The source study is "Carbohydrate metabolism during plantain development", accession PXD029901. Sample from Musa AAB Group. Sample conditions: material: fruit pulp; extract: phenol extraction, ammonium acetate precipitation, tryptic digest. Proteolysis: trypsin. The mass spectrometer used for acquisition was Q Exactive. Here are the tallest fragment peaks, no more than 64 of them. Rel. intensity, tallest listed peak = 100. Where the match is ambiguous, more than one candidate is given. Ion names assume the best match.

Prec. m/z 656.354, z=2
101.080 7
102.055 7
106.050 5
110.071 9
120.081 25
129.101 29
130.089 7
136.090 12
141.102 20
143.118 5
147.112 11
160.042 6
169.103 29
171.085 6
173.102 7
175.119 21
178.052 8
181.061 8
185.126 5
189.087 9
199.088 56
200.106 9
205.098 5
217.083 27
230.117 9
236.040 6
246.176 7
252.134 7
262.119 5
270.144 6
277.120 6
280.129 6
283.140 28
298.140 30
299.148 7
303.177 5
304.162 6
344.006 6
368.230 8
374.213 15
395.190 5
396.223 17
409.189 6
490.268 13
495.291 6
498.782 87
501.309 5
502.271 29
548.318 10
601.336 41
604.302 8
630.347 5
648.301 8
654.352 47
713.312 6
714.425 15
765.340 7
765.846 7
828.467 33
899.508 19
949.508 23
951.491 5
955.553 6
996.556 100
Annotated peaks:
* 175.119 = y1 +R
* 303.177 = y2 +Q
* 374.213 = y3 +A
* 502.271 = y4 +Q
* 601.336 = y5 +V
* 714.425 = y6 +L
* 828.467 = y7 +N
* 899.508 = y8 +A
* 996.556 = y9 +P
* 498.782 = y9++
* 548.318 = y10++ +V
* 217.083 = b2 +ES
* 490.268 = y9-NH3++
* 298.140 = b3-H2O
* 395.190 = b4-H2O
* 102.055 = a1
* 189.087 = a2
* 283.140 = internal PAN
* 396.223 = internal PANL
* 495.291 = internal PANLV
ID: ESVPANLVQAQR
Chance of being right: 99%
Modifications: none
Calculated mass: 1310.6943 Da
Explained intensity: 52%
Bond coverage: 10 of 11
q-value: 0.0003
Precursor neutral mass: 1310.693 Da
Residues whose order the peaks leave open: E1-S2